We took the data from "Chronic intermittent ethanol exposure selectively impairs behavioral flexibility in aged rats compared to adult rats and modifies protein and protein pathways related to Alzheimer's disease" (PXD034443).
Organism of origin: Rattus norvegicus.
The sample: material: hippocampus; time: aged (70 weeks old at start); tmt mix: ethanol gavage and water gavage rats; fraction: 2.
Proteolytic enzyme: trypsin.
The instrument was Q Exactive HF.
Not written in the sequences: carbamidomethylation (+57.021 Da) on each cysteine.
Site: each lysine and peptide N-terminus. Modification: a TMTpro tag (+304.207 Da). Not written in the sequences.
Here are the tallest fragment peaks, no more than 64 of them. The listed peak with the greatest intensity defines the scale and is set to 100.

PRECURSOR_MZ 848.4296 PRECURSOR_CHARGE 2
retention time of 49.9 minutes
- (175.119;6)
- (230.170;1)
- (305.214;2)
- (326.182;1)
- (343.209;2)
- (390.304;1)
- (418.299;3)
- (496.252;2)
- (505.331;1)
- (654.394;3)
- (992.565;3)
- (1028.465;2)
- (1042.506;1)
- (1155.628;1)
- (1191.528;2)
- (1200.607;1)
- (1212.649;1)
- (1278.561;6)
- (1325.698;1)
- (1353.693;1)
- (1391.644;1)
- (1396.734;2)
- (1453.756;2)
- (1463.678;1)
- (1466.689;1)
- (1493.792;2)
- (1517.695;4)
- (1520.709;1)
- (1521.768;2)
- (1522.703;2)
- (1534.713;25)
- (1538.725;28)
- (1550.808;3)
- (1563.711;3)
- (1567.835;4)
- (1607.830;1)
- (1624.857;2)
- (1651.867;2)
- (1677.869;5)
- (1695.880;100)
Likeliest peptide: LSYSTSQEFSSR
Confidence: high
Precursor mass error: +0.6 ppm | Explained intensity: 11% | Bond coverage: 5 of 11 | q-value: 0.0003 | Stretches of unproven order: S4-E8, F9-S11
Annotated peaks:
- 175.119: y1
- 496.252: y4
- 1028.465: y9
- 1191.528: y10
- 1278.561: y11
- 418.299: b1
- 505.331: b2
- 1200.607: b8
- 390.304: a1
- 305.214: cleaved tag